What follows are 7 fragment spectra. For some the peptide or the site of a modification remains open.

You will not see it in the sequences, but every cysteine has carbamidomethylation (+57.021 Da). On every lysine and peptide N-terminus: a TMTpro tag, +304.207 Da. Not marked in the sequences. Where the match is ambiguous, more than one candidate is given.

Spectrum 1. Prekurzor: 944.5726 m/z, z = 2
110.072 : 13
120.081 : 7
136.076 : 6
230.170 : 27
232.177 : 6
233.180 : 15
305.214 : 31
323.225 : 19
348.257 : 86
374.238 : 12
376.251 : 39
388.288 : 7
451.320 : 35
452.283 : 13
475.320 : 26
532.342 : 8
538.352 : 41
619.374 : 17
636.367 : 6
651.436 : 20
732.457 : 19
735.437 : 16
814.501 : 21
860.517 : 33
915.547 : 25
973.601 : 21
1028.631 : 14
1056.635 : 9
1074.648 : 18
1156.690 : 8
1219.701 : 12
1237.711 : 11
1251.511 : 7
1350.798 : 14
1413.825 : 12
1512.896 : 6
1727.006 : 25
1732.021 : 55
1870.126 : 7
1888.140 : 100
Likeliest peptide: AVGSLQLTYISK (confidence 99%)
Fragment matches:
110.072 : 13 <n/a>
120.081 : 7 <n/a>
136.076 : 6 <immonium Y>
230.170 : 27 <n/a>
232.177 : 6 <n/a>
233.180 : 15 <n/a>
305.214 : 31 <cleaved tag>
323.225 : 19 <n/a>
348.257 : 86 <a1>
374.238 : 12 <n/a>
376.251 : 39 <b1>
388.288 : 7 <n/a>
451.320 : 35 <y1>
452.283 : 13 <n/a>
475.320 : 26 <b2>
532.342 : 8 <b3>
538.352 : 41 <y2>
619.374 : 17 <b4>
636.367 : 6 <n/a>
651.436 : 20 <y3>
732.457 : 19 <b5>
735.437 : 16 <n/a>
814.501 : 21 <y4>
860.517 : 33 <b6>
915.547 : 25 <y5>
973.601 : 21 <b7>
1028.631 : 14 <y6>
1056.635 : 9 <b8-H2O>
1074.648 : 18 <b8>
1156.690 : 8 <y7>
1219.701 : 12 <b9-H2O>
1237.711 : 11 <b9>
1251.511 : 7 <n/a>
1350.798 : 14 <b10>
1413.825 : 12 <y10>
1512.896 : 6 <y11>
1727.006 : 25 <n/a>
1732.021 : 55 <n/a>
1870.126 : 7 <n/a>
1888.140 : 100 <parent>

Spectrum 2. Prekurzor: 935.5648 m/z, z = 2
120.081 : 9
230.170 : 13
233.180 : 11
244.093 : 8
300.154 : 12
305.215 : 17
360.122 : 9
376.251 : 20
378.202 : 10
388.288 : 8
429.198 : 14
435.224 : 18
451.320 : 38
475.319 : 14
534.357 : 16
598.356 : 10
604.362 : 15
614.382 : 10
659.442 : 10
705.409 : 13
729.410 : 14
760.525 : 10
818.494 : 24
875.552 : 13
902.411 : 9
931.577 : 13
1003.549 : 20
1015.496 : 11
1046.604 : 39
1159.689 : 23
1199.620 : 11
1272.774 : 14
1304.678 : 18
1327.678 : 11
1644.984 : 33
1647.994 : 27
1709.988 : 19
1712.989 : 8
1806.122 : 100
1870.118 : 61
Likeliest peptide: AVETLLDLIM(ox)K (confidence 99%)
Fragment matches:
120.081 : 9 <n/a>
230.170 : 13 <n/a>
233.180 : 11 <n/a>
244.093 : 8 <n/a>
300.154 : 12 <n/a>
305.215 : 17 <cleaved tag>
360.122 : 9 <n/a>
376.251 : 20 <b1>
378.202 : 10 <n/a>
388.288 : 8 <n/a>
429.198 : 14 <n/a>
435.224 : 18 <n/a>
451.320 : 38 <y1>
475.319 : 14 <b2>
534.357 : 16 <y2-CH4SO>
598.356 : 10 <y2>
604.362 : 15 <b3>
614.382 : 10 <n/a>
659.442 : 10 <n/a>
705.409 : 13 <b4>
729.410 : 14 <n/a>
760.525 : 10 <y4-CH4SO>
818.494 : 24 <b5>
875.552 : 13 <y5-CH4SO>
902.411 : 9 <n/a>
931.577 : 13 <b6>
1003.549 : 20 <n/a>
1015.496 : 11 <n/a>
1046.604 : 39 <b7>
1159.689 : 23 <b8>
1199.620 : 11 <n/a>
1272.774 : 14 <b9>
1304.678 : 18 <n/a>
1327.678 : 11 <n/a>
1644.984 : 33 <n/a>
1647.994 : 27 <n/a>
1709.988 : 19 <n/a>
1712.989 : 8 <n/a>
1806.122 : 100 <n/a>
1870.118 : 61 <parent>

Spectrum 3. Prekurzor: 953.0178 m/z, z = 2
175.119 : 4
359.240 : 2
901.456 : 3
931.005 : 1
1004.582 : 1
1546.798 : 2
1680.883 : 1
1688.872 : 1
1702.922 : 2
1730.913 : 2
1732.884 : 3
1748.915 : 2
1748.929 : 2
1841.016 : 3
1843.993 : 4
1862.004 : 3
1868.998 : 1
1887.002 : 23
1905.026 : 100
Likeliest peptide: SIGTANRPMGAGEALR (confidence 60%); alternatively none of these (confidence 40%)
Fragment matches:
175.119 : 4 <y1>
359.240 : 2 <y3>
901.456 : 3 <y9>
931.005 : 1 <n/a>
1004.582 : 1 <b7>
1546.798 : 2 <b13>
1680.883 : 1 <n/a>
1688.872 : 1 <n/a>
1702.922 : 2 <a15>
1730.913 : 2 <b15>
1732.884 : 3 <n/a>
1748.915 : 2 <n/a>
1748.929 : 2 <n/a>
1841.016 : 3 <n/a>
1843.993 : 4 <n/a>
1862.004 : 3 <n/a>
1868.998 : 1 <n/a>
1887.002 : 23 <n/a>
1905.026 : 100 <parent>

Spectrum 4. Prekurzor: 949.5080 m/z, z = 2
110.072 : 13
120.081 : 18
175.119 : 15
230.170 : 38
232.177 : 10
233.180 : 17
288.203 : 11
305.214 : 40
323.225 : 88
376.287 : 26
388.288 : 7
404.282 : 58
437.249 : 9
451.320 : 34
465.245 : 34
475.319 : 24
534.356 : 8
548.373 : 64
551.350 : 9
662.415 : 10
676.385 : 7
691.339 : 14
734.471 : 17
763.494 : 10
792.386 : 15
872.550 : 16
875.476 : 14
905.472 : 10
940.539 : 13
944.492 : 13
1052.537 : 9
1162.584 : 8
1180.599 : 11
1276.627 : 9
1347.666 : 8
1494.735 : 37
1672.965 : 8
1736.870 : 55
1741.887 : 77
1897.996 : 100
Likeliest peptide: VFANSAESACVIGLR (confidence 99%)
Fragment matches:
110.072 : 13 <n/a>
120.081 : 18 <immonium F>
175.119 : 15 <y1>
230.170 : 38 <n/a>
232.177 : 10 <n/a>
233.180 : 17 <n/a>
288.203 : 11 <y2>
305.214 : 40 <cleaved tag>
323.225 : 88 <n/a>
376.287 : 26 <a1>
388.288 : 7 <n/a>
404.282 : 58 <b1>
437.249 : 9 <n/a>
451.320 : 34 <n/a>
465.245 : 34 <n/a>
475.319 : 24 <n/a>
534.356 : 8 <n/a>
548.373 : 64 <n/a>
551.350 : 9 <b2>
662.415 : 10 <n/a>
676.385 : 7 <n/a>
691.339 : 14 <n/a>
734.471 : 17 <n/a>
763.494 : 10 <n/a>
792.386 : 15 <n/a>
872.550 : 16 <n/a>
875.476 : 14 <y8>
905.472 : 10 <n/a>
940.539 : 13 <n/a>
944.492 : 13 <n/a>
1052.537 : 9 <n/a>
1162.584 : 8 <y11>
1180.599 : 11 <n/a>
1276.627 : 9 <y12>
1347.666 : 8 <y13>
1494.735 : 37 <y14>
1672.965 : 8 <n/a>
1736.870 : 55 <n/a>
1741.887 : 77 <n/a>
1897.996 : 100 <n/a>

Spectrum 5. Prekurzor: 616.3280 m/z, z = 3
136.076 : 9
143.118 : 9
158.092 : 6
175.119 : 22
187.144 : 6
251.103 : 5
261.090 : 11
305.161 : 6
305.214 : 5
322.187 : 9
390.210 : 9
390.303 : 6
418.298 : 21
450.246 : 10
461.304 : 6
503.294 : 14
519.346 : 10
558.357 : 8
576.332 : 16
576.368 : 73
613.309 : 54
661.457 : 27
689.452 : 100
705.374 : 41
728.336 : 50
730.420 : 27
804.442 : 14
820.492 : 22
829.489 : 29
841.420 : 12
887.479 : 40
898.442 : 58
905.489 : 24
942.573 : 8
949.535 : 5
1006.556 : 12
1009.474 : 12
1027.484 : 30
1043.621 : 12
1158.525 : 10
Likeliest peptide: ITGLMEGLDYQFR (confidence 99%)
Fragment matches:
136.076 : 9 <immonium Y>
143.118 : 9 <n/a>
158.092 : 6 <y1-NH3>
175.119 : 22 <y1>
187.144 : 6 <n/a>
251.103 : 5 <n/a>
261.090 : 11 <internal ME>
305.161 : 6 <y2-NH3>
305.214 : 5 <cleaved tag>
322.187 : 9 <y2>
390.210 : 9 <n/a>
390.303 : 6 <a1>
418.298 : 21 <b1>
450.246 : 10 <y3>
461.304 : 6 <n/a>
503.294 : 14 <n/a>
519.346 : 10 <b2>
558.357 : 8 <b3-H2O>
576.332 : 16 <n/a>
576.368 : 73 <b3>
613.309 : 54 <y4>
661.457 : 27 <a4>
689.452 : 100 <b4>
705.374 : 41 <n/a>
728.336 : 50 <y5>
730.420 : 27 <n/a>
804.442 : 14 <n/a>
820.492 : 22 <b5>
829.489 : 29 <n/a>
841.420 : 12 <y6>
887.479 : 40 <n/a>
898.442 : 58 <y7>
905.489 : 24 <n/a>
942.573 : 8 <n/a>
949.535 : 5 <b6>
1006.556 : 12 <b7>
1009.474 : 12 <y8-H2O>
1027.484 : 30 <y8>
1043.621 : 12 <n/a>
1158.525 : 10 <y9>

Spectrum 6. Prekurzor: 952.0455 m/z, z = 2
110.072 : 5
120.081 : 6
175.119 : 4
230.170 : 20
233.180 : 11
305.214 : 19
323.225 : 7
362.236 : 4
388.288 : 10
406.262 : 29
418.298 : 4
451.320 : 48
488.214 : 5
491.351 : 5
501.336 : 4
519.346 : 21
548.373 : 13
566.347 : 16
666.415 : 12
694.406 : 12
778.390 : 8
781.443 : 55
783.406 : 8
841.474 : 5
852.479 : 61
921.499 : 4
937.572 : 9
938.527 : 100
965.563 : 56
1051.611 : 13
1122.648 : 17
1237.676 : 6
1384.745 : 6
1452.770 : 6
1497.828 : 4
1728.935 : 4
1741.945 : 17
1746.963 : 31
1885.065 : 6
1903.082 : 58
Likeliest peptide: TIFDALPFQDK (confidence 99%)
Fragment matches:
110.072 : 5 <n/a>
120.081 : 6 <immonium F>
175.119 : 4 <n/a>
230.170 : 20 <n/a>
233.180 : 11 <n/a>
305.214 : 19 <cleaved tag>
323.225 : 7 <n/a>
362.236 : 4 <n/a>
388.288 : 10 <n/a>
406.262 : 29 <b1>
418.298 : 4 <n/a>
451.320 : 48 <y1>
488.214 : 5 <internal PFQD>
491.351 : 5 <a2>
501.336 : 4 <b2-H2O>
519.346 : 21 <b2>
548.373 : 13 <n/a>
566.347 : 16 <y2>
666.415 : 12 <b3>
694.406 : 12 <y3>
778.390 : 8 <n/a>
781.443 : 55 <b4>
783.406 : 8 <n/a>
841.474 : 5 <y4>
852.479 : 61 <b5>
921.499 : 4 <y5-NH3>
937.572 : 9 <a6>
938.527 : 100 <y5>
965.563 : 56 <b6>
1051.611 : 13 <y6>
1122.648 : 17 <y7>
1237.676 : 6 <y8>
1384.745 : 6 <y9>
1452.770 : 6 <b10>
1497.828 : 4 <y10>
1728.935 : 4 <n/a>
1741.945 : 17 <n/a>
1746.963 : 31 <n/a>
1885.065 : 6 <n/a>
1903.082 : 58 <parent>

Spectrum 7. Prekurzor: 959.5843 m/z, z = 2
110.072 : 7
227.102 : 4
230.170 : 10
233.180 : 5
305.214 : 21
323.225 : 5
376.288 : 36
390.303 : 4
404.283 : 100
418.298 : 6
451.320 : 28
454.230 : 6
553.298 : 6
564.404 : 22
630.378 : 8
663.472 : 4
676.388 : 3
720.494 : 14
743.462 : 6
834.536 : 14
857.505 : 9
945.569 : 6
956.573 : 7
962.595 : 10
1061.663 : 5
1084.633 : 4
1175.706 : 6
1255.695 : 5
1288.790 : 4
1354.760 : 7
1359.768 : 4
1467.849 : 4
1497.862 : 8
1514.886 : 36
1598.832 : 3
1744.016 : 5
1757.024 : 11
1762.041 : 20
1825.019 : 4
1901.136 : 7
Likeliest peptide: VPELNVQNGVLK (confidence 99%)
Fragment matches:
110.072 : 7 <n/a>
227.102 : 4 <internal PE>
230.170 : 10 <n/a>
233.180 : 5 <n/a>
305.214 : 21 <cleaved tag>
323.225 : 5 <n/a>
376.288 : 36 <a1>
390.303 : 4 <n/a>
404.283 : 100 <b1>
418.298 : 6 <n/a>
451.320 : 28 <y1>
454.230 : 6 <internal PELN>
553.298 : 6 <internal PELNV>
564.404 : 22 <y2>
630.378 : 8 <b3>
663.472 : 4 <y3>
676.388 : 3 <n/a>
720.494 : 14 <y4>
743.462 : 6 <b4>
834.536 : 14 <y5>
857.505 : 9 <b5>
945.569 : 6 <y6-NH3>
956.573 : 7 <b6>
962.595 : 10 <y6>
1061.663 : 5 <y7>
1084.633 : 4 <b7>
1175.706 : 6 <y8>
1255.695 : 5 <b9>
1288.790 : 4 <y9>
1354.760 : 7 <b10>
1359.768 : 4 <n/a>
1467.849 : 4 <b11>
1497.862 : 8 <y11-NH3>
1514.886 : 36 <y11>
1598.832 : 3 <n/a>
1744.016 : 5 <n/a>
1757.024 : 11 <n/a>
1762.041 : 20 <n/a>
1825.019 : 4 <n/a>
1901.136 : 7 <n/a>

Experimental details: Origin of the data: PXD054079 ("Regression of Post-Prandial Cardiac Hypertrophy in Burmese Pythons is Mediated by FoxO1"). Derived from Python bivittatus. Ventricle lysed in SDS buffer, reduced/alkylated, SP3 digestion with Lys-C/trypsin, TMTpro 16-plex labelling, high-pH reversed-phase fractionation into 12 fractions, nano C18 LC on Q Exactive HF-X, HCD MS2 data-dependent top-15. The proteins had been digested by trypsin. Instrument = Q Exactive HF-X. Fragment m/z values are singly charged equivalents where a charge could be assigned, and as recorded otherwise.